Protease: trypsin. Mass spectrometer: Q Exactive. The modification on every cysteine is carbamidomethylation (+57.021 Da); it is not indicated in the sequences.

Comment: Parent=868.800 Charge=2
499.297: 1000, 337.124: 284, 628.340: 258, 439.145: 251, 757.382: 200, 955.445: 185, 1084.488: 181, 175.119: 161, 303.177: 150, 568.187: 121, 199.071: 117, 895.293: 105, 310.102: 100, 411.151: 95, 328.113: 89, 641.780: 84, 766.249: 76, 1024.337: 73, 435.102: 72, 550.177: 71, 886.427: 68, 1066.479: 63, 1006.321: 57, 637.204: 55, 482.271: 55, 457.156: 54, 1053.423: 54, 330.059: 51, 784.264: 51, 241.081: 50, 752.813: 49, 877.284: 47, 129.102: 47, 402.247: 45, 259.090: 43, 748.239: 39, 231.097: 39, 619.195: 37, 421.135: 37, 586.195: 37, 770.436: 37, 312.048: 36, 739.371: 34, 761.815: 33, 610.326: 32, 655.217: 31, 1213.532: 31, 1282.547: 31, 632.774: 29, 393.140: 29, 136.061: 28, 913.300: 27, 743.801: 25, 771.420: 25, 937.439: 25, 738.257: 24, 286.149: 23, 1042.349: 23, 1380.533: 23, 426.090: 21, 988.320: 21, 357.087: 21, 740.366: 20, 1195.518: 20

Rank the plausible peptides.
EES[+79.9663]EES[+79.9663]EEEPVQR (confidence 99%)

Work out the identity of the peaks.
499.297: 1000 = y4, 337.124: 284 = ?, 628.340: 258 = y5, 439.145: 251 = ?, 757.382: 200 = y6, 955.445: 185 = y8-H3PO4, 1084.488: 181 = y9-H3PO4, 175.119: 161 = y1, 303.177: 150 = y2, 568.187: 121 = ?, 199.071: 117 = ?, 895.293: 105 = ?, 310.102: 100 = ?, 411.151: 95 = ?, 328.113: 89 = b3-H3PO4, 641.780: 84 = ?, 766.249: 76 = ?, 1024.337: 73 = ?, 435.102: 72 = ?, 550.177: 71 = ?, 886.427: 68 = y7, 1066.479: 63 = ?, 1006.321: 57 = ?, 637.204: 55 = ?, 482.271: 55 = y4-NH3, 457.156: 54 = b4-H3PO4, 1053.423: 54 = y8, 330.059: 51 = ?, 784.264: 51 = ?, 241.081: 50 = b2-H2O, 752.813: 49 = ?, 877.284: 47 = ?, 129.102: 47 = ?, 402.247: 45 = y3, 259.090: 43 = b2, 748.239: 39 = ?, 231.097: 39 = a2, 619.195: 37 = ?, 421.135: 37 = ?, 586.195: 37 = b5-H3PO4, 770.436: 37 = ?, 312.048: 36 = ?, 739.371: 34 = y6-H2O, 761.815: 33 = ?, 610.326: 32 = y5-H2O, 655.217: 31 = ?, 1213.532: 31 = y10-H3PO4, 1282.547: 31 = ?, 632.774: 29 = ?, 393.140: 29 = ?, 136.061: 28 = ?, 913.300: 27 = ?, 743.801: 25 = ?, 771.420: 25 = ?, 937.439: 25 = ?, 738.257: 24 = ?, 286.149: 23 = y2-NH3, 1042.349: 23 = ?, 1380.533: 23 = y11-H3PO4, 426.090: 21 = b3, 988.320: 21 = ?, 357.087: 21 = ?, 740.366: 20 = ?, 1195.518: 20 = ?